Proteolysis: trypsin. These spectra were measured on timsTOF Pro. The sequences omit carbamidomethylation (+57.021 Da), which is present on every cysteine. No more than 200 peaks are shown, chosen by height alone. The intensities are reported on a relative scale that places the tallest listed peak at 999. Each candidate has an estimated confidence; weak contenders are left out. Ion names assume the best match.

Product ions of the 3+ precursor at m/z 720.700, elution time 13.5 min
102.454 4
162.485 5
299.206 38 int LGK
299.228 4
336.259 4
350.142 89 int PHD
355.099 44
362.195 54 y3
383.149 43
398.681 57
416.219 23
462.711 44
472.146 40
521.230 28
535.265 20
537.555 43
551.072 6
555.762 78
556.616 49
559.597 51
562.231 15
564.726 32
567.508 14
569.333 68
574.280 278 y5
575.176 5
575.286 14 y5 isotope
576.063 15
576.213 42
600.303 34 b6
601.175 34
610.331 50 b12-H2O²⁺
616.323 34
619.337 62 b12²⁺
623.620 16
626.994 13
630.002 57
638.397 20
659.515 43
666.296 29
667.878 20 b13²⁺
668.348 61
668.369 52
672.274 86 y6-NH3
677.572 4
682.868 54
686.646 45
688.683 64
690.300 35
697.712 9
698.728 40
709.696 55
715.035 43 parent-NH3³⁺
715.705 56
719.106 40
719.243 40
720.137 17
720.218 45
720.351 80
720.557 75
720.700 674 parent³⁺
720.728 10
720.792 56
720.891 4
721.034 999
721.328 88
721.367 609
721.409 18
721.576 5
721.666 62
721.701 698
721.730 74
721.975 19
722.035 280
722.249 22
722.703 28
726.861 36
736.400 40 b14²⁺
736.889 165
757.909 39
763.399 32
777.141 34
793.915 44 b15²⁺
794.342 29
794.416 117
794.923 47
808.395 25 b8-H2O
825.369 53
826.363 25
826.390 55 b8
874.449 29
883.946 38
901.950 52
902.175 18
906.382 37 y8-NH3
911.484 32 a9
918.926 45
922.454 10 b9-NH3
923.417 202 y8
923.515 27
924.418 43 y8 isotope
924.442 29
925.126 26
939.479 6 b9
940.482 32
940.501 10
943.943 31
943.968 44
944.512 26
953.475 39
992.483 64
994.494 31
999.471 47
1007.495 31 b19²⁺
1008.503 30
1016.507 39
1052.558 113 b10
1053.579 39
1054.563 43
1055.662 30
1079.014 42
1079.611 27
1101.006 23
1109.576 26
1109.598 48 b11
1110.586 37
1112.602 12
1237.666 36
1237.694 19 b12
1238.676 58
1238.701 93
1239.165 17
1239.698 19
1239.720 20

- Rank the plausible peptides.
  ASN(+0.98)GLRPEILGKPHDPDSQK
Certainty: 90%

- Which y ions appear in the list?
  y3, y5 and y8.